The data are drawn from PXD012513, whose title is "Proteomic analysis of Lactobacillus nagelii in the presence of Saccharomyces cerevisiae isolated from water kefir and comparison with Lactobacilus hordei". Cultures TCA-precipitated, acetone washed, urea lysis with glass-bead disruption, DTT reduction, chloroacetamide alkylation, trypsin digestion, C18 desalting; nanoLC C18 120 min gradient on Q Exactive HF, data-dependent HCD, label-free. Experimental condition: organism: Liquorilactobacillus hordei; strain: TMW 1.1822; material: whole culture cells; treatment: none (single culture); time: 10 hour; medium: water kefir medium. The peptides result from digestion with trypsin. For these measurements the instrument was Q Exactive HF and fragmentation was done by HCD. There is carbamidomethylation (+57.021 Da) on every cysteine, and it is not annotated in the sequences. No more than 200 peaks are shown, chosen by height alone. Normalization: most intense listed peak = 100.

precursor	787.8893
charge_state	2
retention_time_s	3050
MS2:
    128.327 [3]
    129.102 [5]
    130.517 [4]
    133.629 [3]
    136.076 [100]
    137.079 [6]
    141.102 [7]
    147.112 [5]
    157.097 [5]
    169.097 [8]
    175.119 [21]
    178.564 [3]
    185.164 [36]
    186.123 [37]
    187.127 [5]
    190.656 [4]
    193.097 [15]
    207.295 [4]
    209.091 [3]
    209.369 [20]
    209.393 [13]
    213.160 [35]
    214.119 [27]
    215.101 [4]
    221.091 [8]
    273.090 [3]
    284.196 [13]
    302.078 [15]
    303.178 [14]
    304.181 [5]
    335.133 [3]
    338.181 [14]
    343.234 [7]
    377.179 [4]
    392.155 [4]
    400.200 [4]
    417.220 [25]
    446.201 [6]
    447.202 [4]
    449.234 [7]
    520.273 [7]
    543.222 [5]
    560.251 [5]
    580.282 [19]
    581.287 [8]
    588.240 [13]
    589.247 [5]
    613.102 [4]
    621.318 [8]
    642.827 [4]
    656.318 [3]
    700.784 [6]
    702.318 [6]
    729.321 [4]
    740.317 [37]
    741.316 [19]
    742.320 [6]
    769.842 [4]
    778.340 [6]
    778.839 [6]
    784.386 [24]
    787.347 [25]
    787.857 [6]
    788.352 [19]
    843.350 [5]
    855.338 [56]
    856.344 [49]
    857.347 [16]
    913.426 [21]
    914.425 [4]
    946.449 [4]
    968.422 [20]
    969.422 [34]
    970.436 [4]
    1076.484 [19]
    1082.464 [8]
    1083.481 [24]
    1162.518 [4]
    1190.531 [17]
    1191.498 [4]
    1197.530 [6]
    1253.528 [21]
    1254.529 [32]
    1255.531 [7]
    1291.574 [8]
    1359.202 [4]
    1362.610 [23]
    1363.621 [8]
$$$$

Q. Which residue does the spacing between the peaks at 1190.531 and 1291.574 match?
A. A gap of 101.043 fits threonine (T), residue mass 101.048.

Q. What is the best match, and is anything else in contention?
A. {"VLATNYEYTASNTK": "99%"}

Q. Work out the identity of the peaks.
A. 129.102 y1-H2O | 136.076 imm(Y) | 137.079 imm(Y) M+1 | 147.112 y1 | 185.164 a2 | 213.160 b2 | 284.196 b3 | 449.234 y4 | 520.273 y5 | 621.318 y6 | 784.386 y7 | 913.426 y8 | 914.425 y8 M+1 | 1076.484 y9 | 1190.531 y10 | 1291.574 y11 | 1362.610 y12 | 1363.621 y12 M+1

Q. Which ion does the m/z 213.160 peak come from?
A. The signal at m/z 213.160 corresponds to b2, namely the first 2 residues (VL), charge 1+.

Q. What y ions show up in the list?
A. y1, y4, y5, y6, y7, y8, y9, y10, y11 and y12.

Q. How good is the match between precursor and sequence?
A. Calculated m/z 787.8885 implies an error of +1.0 ppm.